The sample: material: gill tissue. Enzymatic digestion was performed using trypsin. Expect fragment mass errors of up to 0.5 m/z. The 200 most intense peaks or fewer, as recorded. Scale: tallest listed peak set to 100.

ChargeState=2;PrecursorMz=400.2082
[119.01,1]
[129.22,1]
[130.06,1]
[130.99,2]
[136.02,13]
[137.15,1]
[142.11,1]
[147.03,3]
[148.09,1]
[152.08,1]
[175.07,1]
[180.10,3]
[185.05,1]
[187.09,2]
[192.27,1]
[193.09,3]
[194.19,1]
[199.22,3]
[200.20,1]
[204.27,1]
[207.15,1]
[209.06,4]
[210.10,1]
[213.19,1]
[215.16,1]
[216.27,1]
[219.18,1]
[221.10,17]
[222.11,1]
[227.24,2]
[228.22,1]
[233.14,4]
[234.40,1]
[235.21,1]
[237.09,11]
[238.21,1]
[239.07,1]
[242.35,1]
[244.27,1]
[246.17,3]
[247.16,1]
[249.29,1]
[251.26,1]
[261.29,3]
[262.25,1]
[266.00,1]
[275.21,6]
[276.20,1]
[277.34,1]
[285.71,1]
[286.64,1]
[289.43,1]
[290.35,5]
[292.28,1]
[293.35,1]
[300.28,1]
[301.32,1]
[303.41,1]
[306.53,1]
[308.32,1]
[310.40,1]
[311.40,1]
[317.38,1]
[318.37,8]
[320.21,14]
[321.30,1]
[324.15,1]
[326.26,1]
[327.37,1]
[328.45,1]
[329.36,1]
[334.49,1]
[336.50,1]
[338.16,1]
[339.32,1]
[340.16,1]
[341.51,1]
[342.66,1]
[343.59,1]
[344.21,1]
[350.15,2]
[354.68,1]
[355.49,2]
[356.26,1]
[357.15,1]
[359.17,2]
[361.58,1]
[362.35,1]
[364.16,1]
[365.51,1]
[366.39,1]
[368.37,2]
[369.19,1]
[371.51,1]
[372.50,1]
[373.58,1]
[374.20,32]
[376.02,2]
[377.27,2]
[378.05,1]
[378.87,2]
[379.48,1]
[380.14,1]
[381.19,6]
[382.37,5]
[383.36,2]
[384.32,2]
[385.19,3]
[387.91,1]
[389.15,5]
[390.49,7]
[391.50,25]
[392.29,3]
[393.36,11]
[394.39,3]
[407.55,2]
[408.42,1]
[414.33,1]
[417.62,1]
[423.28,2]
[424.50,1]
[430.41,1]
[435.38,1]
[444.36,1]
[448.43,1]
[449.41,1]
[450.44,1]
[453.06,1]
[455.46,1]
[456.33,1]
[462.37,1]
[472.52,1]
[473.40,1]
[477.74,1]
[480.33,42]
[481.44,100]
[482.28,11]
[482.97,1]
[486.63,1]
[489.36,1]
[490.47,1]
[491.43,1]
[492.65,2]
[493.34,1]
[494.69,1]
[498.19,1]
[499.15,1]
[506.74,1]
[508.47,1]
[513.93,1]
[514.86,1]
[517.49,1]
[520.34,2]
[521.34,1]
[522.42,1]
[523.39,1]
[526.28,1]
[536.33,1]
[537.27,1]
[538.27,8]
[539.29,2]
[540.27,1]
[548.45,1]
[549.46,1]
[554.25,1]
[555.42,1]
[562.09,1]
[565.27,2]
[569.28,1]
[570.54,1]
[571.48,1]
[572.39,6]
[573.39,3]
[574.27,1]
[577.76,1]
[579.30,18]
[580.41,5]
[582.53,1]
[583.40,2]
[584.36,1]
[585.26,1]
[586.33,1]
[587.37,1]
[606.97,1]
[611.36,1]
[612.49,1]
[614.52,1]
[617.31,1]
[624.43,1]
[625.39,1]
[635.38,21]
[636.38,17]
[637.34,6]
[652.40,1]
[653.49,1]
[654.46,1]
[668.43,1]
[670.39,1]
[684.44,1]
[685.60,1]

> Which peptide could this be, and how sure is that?
  YGVSFAR (confident)

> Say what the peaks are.
246.17 y2+, 393.36 y3+, 480.33 y4+, 579.30 y5+, 636.38 y6+, 221.10 b2+, 320.21 b3+, 389.15 b4-H2O+, 193.09 a2+, 391.50 p-H2O++, 394.39 y3+ 13C, 580.41 y5+ 13C, 637.34 y6+ 13C